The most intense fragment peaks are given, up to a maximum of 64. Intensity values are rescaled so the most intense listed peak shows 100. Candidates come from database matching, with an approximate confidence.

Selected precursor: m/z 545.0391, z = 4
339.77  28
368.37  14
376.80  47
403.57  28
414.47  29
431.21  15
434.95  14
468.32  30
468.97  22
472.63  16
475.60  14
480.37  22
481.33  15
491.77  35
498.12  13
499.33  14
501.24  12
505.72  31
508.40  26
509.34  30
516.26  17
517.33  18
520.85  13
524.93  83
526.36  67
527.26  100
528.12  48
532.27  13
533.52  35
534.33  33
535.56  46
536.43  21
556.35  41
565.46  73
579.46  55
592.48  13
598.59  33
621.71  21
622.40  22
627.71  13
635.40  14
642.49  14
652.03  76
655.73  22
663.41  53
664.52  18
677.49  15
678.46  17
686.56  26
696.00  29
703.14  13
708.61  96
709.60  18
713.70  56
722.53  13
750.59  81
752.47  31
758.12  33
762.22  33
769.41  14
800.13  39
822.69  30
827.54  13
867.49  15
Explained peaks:
556.35 → y4
752.47 → y6 +PV
867.49 → y7 +D
565.46 → y9++ +FD
686.56 → y11++ +EL
750.59 → y13++ +GA
800.13 → y14++ +V
480.37 → b4
579.46 → b5 +V
678.46 → b6 +V
339.77 → b6++
468.32 → b9++ +GAE
524.93 → b10++ +L
598.59 → b11++ +F
713.70 → b13++ +DD
762.22 → b14++ +P
Candidates, best first:
1) RPLLVVGAELFDDPVM(ox)FDK 0.99
Modified residues: oxidation on M16
Elemental formula: C100H157N23O29S
Mass error: +1.6 ppm
Explained intensity: 33%
Bonds covered: 11 of 18
Order taken from the database: R1-L4, G7-A8, M16-K19

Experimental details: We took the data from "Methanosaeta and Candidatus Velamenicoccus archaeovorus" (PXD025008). Recorded for this sample: run type: fraction series; organism: Methanosaeta and Candidatus Velamenicoccus archaeovorus (enrichment culture); material: cells; medium: methanogenic medium with limonene as carbon source; fraction: gel slice 10. Digested with trypsin. Instrument and fragmentation method: LTQ Orbitrap Velos, CID. Low-resolution MS/MS; allow 0.5 m/z on fragment masses.